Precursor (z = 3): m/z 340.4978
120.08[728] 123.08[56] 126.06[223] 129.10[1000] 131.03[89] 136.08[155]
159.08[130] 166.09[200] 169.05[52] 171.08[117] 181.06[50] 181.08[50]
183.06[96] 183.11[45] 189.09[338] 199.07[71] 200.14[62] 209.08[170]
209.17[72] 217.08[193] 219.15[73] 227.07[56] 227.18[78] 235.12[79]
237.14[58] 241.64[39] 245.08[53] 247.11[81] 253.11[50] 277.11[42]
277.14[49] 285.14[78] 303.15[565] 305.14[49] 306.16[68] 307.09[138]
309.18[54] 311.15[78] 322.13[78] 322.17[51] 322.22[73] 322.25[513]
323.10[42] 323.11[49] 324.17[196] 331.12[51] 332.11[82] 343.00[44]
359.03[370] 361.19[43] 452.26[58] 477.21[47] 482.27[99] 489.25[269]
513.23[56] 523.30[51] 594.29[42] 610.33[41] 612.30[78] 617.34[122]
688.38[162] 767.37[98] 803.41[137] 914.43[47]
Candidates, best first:
  SEDAKSVHF (prob. 0.99)
Molecular formula: C44H66N12O16; Matched intensity: 40%; Bonds covered: 6 of 8; Protein: Serine/threonine-protein kinase WNK1 (WNK1, Q9H4A3); Taxon: Homo sapiens; Measured neutral mass: 1018.472 Da; Stretches of unproven order: S1-E2, S6-V7
Fragment matches: {"F immonium": 120.08, "y(2)+": 303.15, "a(2)+": 189.09, "y(4)+": 489.25, "y(1)+": 166.09, "internal SVH": 324.17, "b(2)+": 217.08, "y(6)+": 688.38, "y(7)+": 803.41, "y(5)+": 617.34, "b(3)+": 332.11, "y(2)-H2O+": 285.14, "b(2)-H2O+": 199.07, "internal SVH-H2O": 306.16, "internal KSVH": 452.26, "b(5)-H2O+": 513.23, "y(5)++": 309.18, "y(8)-H2O+": 914.43}

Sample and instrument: Material from Homo sapiens was analysed. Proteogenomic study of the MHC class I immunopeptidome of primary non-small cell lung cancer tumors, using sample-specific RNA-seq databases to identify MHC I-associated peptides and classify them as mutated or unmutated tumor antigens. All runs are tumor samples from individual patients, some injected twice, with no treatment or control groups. Undigested sample; no protease applied. Acquired on orbitrap.